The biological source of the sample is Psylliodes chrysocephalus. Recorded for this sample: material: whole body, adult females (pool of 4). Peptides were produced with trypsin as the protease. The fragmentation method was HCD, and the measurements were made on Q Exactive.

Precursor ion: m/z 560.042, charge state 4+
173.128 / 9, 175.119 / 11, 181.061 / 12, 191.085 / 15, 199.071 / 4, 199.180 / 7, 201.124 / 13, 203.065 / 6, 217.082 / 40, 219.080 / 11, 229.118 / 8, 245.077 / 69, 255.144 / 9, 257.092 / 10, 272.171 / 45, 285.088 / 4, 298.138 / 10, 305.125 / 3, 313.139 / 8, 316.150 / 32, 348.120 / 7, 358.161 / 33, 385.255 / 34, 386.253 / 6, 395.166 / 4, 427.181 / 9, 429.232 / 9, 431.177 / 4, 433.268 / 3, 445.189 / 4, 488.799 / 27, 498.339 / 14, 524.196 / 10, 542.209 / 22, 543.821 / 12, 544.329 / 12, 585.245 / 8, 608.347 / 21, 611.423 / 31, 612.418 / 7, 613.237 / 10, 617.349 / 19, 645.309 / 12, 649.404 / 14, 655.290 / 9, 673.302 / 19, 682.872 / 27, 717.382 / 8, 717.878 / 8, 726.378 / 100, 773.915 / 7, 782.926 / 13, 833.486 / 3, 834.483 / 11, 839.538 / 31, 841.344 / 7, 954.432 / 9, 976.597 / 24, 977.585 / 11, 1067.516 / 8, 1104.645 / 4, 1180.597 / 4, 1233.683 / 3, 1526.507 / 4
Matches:
1) DEISDLLSMEQHIDLIIPR, confident
PTMs: none | Elemental formula: C97H161N25O33S | Intensity explained: 81% | Bonds covered: 15 of 18 | Protein match: Uncharacterized protein (PSYICH_LOCUS665, A0A9P0CKB1) | Organism: Psylliodes chrysocephalus | Neutral mass: 2236.139 Da
Annotation:
173.128 / 9 "int. IS-CO", 175.119 / 11 "y1", 181.061 / 12 "?", 191.085 / 15 "int. SM-CO", 199.071 / 4 "?", 199.180 / 7 "?", 201.124 / 13 "int. IS", 203.065 / 6 "int. SD", 217.082 / 40 "a2", 219.080 / 11 "int. SM", 229.118 / 8 "int. DL", 245.077 / 69 "b2", 255.144 / 9 "y2-NH3", 257.092 / 10 "?", 272.171 / 45 "y2", 285.088 / 4 "?", 298.138 / 10 "int. ISD-H2O", 305.125 / 3 "?", 313.139 / 8 "?", 316.150 / 32 "int. ISD", 348.120 / 7 "int. SME", 358.161 / 33 "b3", 385.255 / 34 "y3", 386.253 / 6 "?", 395.166 / 4 "int. EQH", 427.181 / 9 "b4-H2O", 429.232 / 9 "int. ISDL", 431.177 / 4 "?", 433.268 / 3 "?", 445.189 / 4 "b4", 488.799 / 27 "y8^2", 498.339 / 14 "y4", 524.196 / 10 "?", 542.209 / 22 "b5-H2O", 543.821 / 12 "y9-H2O^2", 544.329 / 12 "?", 585.245 / 8 "?", 608.347 / 21 "y10-H2O^2", 611.423 / 31 "y5", 612.418 / 7 "?", 613.237 / 10 "?", 617.349 / 19 "y10^2", 645.309 / 12 "a6", 649.404 / 14 "?", 655.290 / 9 "b6-H2O", 673.302 / 19 "b6", 682.872 / 27 "y11^2", 717.382 / 8 "y12-H2O^2", 717.878 / 8 "y12-NH3^2", 726.378 / 100 "y12^2", 773.915 / 7 "y13-H2O^2", 782.926 / 13 "y13^2", 833.486 / 3 "?", 834.483 / 11 "?", 839.538 / 31 "y7", 841.344 / 7 "?", 954.432 / 9 "?", 976.597 / 24 "y8", 977.585 / 11 "?", 1067.516 / 8 "?", 1104.645 / 4 "y9", 1180.597 / 4 "?", 1233.683 / 3 "y10", 1526.507 / 4 "?"